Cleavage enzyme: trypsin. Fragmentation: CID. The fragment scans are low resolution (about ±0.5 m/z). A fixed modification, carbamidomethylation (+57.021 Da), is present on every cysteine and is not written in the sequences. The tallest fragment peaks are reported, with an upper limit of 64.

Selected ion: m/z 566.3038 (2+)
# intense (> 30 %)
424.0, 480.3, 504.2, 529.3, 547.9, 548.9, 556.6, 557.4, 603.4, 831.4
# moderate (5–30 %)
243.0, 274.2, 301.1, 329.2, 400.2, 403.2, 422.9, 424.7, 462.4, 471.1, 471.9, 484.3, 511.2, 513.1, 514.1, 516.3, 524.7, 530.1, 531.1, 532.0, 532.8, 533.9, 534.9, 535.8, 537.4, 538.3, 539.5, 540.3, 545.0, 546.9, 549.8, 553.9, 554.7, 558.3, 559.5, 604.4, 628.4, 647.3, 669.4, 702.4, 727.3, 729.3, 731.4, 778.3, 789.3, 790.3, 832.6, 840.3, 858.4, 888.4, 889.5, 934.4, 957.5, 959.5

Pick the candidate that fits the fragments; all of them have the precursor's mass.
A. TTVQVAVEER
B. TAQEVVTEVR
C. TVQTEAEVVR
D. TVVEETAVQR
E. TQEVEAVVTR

TAQEVVTEVR, candidate B. Totals of matched b and y ions: 5 for A, 14 for B, 6 for C, 3 for D and 2 for E.

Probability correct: 99%
Explained peaks:
557.4	p-H2O++
480.3	y8++
603.4	y5+
504.2	y4+
529.3	b5+
831.4	y7+
702.4	y6+
628.4	b6+
403.2	y3+
274.2	y2+
604.4	y5+ isotope
511.2	b5-H2O+
858.4	b8+
530.1	b5+ isotope
832.6	y7+ isotope
301.1	b3+
959.5	y8+
729.3	b7+
957.5	b9+
840.3	b8-H2O+